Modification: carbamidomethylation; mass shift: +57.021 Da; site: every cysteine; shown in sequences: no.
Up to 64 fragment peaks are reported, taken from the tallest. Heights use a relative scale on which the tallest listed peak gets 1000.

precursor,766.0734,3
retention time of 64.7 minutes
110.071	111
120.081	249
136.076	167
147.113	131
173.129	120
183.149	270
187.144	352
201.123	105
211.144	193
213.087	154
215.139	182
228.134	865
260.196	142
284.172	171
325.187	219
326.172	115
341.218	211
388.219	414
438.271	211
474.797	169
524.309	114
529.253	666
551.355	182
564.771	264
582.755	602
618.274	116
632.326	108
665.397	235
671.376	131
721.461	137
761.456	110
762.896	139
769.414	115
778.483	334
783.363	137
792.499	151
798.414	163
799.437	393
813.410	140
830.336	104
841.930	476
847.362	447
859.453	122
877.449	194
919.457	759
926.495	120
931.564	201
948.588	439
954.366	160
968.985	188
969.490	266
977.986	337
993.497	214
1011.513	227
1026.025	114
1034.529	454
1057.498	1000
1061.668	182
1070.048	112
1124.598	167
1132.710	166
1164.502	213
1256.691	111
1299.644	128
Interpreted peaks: 147.113 = y1 | 228.134 = b2 | 325.187 = int. NLP | 341.218 = b3 | 388.219 = y4 | 438.271 = b4 | 551.355 = b5 | 582.755 = y10^2+ | 618.274 = y11^2+ | 665.397 = b6 | 761.456 = b7-NH3 | 778.483 = b7 | 931.564 = b9-NH3 | 948.588 = b9 | 954.366 = y8 | 969.490 = y18-H2O^2+ | 1061.668 = b10 | 1132.710 = b11 | 1164.502 = y10
Matches:
- LNLPINIIGLAPLCENM(+31.99)PSGK, probability 85%
Modified residues: dioxidation on M17 | Molecular formula: C100H170N26O31S2 | Theoretical neutral mass: 2295.1967 Da | Intensity explained: 34% | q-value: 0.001 | Protein's organism: Homo sapiens | Order taken from the database: L1-N2, I8-G9, P12-L13, C14-M17, P18-G20

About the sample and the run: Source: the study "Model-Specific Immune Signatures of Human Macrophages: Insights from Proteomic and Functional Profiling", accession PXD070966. In terms of species, the sample is from Homo sapiens. Experimental condition: material: PBMC-derived macrophages; treatment: IFN-gamma; dose: 10 ng/mL; time: 48 h; medium: RPMI-1640 with 5% human serum and M-CSF. Digestion: trypsin. Spectra from Orbitrap Exploris 480, fragmentation method HCD.